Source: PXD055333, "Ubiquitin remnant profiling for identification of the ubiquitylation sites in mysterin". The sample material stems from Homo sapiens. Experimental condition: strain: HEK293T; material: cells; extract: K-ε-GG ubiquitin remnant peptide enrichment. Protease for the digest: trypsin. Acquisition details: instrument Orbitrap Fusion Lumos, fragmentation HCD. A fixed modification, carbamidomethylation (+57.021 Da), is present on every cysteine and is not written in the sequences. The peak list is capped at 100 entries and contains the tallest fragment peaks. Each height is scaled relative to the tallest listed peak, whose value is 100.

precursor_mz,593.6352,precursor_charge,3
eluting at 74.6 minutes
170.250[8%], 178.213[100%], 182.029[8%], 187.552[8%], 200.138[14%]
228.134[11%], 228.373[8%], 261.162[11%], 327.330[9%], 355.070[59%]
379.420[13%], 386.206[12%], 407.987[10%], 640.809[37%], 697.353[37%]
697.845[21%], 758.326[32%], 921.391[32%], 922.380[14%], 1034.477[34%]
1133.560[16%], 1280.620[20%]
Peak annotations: y6 at 758.33, y7 +Y at 921.39, y8 +L at 1034.48, y9 +V at 1133.56, y10 +F at 1280.62, y10++ at 640.81, y11++ +I at 697.35, b4 at 386.21, int. NL at 228.13, int. IF at 261.16
Candidate peptides:
#1 ASNLIFVLYHCENAK 0.90
Modified residues: only the fixed ones; Calculated mass: 1777.8821 Da; Mass error: +0.9 ppm; Bond coverage: 6 of 14; Protein match: Multiple inositol polyphosphate phosphatase 1 (MINPP1, Q9UNW1); Protein's organism: Homo sapiens; Observed mass: 1777.884 Da; Peptide ends: one end was not made by the enzyme; Residues whose order the peaks leave open: A1-L4, H10-K15